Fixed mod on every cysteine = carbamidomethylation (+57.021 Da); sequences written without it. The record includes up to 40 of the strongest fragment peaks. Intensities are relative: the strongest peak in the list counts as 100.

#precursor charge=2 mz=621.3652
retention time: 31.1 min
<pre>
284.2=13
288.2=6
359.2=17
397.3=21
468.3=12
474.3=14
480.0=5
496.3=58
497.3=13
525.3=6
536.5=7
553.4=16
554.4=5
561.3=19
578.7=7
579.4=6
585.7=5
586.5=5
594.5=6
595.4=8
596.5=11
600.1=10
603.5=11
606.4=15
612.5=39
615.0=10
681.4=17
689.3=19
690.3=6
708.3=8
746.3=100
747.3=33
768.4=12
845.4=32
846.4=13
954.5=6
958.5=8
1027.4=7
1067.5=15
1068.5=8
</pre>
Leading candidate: GLLLVGAGSDAIR
Certainty: 0.99
Could also be: none found
Modifications: none; Molecular formula: C54H96N16O17; Cleavages seen: 10 of 12; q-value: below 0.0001; Taxon: Eubacterium limosum; Precursor neutral mass: 1240.716 Da
Annotation: b3 at 284.2; y2 at 288.2; y3 at 359.2; b4 at 397.3; a5 at 468.3; y4 at 474.3; y10(2+) at 480.0; b5 at 496.3; b5+i at 497.3; a6 at 525.3; y11(2+) at 536.5; b6 at 553.4; b6+i at 554.4; y5 at 561.3; b7-H2O at 606.4; precursor-H2O(2+) at 612.5; b8 at 681.4; y7 at 689.3; y7+i at 690.3; y8 at 746.3; y8+i at 747.3; b9 at 768.4; y9 at 845.4; y9+i at 846.4; b11 at 954.5; y10 at 958.5; b12 at 1067.5; b12+i at 1068.5

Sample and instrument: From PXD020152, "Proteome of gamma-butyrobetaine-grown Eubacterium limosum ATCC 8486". The sample was taken from Eubacterium limosum. Recorded for this sample: strain: ATCC 8486; genome: CP019962.1; material: cells; treatment: gamma-butyrobetaine as growth substrate; dose: 50 mM; medium: defined anaerobic low salt medium. Digestion protease: trypsin. Measured on Orbitrap Fusion. MS2 resolution: low (0.5 m/z tolerance).